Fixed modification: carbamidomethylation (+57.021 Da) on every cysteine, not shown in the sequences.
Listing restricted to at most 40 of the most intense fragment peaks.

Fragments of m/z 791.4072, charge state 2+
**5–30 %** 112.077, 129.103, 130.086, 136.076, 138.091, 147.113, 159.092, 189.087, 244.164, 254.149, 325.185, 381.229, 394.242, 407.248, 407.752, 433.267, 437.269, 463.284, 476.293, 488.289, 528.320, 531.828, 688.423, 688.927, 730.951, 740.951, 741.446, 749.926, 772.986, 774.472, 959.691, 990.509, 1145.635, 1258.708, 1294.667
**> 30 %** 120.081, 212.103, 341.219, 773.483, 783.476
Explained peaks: no assignments
ID: unassigned
Precursor neutral mass: 1580.800 Da

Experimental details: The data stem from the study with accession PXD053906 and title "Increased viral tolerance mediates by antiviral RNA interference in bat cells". The sample is from Pteropus alecto. Sample conditions: strain: PaKi (bat kidney cell line); material: cell lysate immunoprecipitate; treatment: Sindbis virus (SINV-GFP) infection; dose: MOI 0.5; time: 24 h post infection; extract: J2 anti-dsRNA antibody pull-down. The protease used was trypsin. Acquisition details: instrument Q Exactive HF, fragmentation HCD.